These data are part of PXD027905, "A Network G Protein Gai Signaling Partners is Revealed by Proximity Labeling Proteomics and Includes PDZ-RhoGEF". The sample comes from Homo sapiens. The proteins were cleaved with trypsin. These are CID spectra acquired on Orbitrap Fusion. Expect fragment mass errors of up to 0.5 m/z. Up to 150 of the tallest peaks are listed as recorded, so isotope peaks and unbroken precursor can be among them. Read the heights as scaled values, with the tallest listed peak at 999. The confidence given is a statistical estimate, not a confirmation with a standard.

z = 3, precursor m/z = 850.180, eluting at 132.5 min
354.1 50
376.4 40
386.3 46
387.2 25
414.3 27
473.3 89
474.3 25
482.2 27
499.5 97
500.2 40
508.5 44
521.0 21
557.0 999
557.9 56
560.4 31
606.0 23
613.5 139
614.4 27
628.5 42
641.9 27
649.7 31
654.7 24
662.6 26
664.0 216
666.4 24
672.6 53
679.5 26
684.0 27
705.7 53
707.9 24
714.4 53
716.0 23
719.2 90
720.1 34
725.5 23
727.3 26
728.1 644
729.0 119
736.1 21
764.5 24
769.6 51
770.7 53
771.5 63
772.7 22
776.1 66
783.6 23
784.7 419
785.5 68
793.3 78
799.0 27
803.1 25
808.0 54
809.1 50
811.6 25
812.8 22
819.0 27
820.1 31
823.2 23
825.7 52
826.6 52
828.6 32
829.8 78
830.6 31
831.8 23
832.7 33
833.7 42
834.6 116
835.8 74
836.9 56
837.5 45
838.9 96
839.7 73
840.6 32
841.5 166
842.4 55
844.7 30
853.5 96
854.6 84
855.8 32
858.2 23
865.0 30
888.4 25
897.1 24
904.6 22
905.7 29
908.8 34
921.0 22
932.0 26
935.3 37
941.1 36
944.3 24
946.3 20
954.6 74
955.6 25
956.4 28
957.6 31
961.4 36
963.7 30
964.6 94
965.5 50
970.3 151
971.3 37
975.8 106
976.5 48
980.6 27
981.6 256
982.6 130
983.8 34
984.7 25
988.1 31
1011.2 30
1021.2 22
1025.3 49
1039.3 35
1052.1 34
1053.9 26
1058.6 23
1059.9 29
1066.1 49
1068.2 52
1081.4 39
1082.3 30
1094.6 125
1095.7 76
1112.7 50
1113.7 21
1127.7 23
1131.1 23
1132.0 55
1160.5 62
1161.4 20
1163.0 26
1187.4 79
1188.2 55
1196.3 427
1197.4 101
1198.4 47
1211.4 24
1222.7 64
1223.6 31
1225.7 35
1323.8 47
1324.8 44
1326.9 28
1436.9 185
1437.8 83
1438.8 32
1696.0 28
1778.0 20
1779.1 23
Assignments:
376.4 → y1 +K(tmt)
473.3 → y2 +P
853.5 → y6
613.5 → y10²⁺
1436.9 → y13 +GGP
719.2 → y13²⁺
1778.0 → y16 +M(ox)HG
414.3 → b2 +(tmt)-AL
771.5 → b3 +K(tmt)
1112.7 → b6 +M(ox)HG
557.0 → b6²⁺
1323.8 → b9 +GGP
1696.0 → b13
1094.6 → b6-H2O
474.3 → y2+i
1113.7 → b6+i
1324.8 → b9+i
1437.8 → y13+i
1779.1 → y16+i
Top candidate: (tmt)-ALK(tmt)M(ox)HGGGPTVTAGLPLPK(tmt)
Match confidence: fairly confident
Other candidates: nothing close
PTMs: a TMT 6/10/11-plex tag on the N-terminus, a TMT 6/10/11-plex tag on K3, oxidation on M4 and a TMT 6/10/11-plex tag on K19; Chemical formula: C107[13C]12H201N26[15N]3O29S; Theoretical neutral mass: 2547.5179 Da; Intensity explained: 23%; Bond coverage: 7 of 18; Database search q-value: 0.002; Protein match: C-1-tetrahydrofolate synthase, cytoplasmic (MTHFD1, P11586); Organism: Homo sapiens; Measured neutral mass: 2547.518 Da; Order taken from the database: A1-L2, M4-G6, G7-P9, T10-A13, G14-L17